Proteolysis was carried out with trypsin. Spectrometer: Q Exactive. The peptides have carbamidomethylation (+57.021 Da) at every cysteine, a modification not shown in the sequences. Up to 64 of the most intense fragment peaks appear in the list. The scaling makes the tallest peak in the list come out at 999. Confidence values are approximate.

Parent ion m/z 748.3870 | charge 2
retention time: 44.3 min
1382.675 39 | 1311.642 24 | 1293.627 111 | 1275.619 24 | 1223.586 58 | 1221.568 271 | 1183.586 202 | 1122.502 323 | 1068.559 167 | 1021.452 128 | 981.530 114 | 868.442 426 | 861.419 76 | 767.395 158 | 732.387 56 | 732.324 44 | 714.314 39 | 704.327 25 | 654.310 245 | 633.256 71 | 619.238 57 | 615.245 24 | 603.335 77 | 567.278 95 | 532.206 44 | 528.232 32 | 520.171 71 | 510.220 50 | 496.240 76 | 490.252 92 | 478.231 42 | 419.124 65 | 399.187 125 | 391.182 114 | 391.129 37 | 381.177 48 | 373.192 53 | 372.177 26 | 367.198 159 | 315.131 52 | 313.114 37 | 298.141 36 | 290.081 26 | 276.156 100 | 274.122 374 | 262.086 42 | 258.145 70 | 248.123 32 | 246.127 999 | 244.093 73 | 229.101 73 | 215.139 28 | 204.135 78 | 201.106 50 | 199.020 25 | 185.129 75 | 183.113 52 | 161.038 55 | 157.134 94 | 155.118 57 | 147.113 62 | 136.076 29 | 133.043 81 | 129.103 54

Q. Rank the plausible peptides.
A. IAQDSITLSAEYGK, 99%

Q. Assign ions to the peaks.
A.
129.103: y1-H2O
136.076: imm(Y)
147.113: y1
157.134: a2
185.129: b2
204.135: y2
315.131: internal AQD
367.198: y3
478.231: y4-H2O
496.240: y4
567.278: y5
654.310: y6
767.395: y7
868.442: y8
981.530: y9
1068.559: y10
1183.586: y11
1275.619: b12-NH3
1293.627: y12-H2O
1311.642: y12
1382.675: y13
Further peaks fit a co-eluting peptide: CIVTCEELVDEK (2+, m/z 747.85): b2 274.122, y2 276.156, b3 373.192, y3 391.182, y4 490.252, y5 603.335, y7 861.419, y8 1021.452, y9 1122.502, y10 1221.568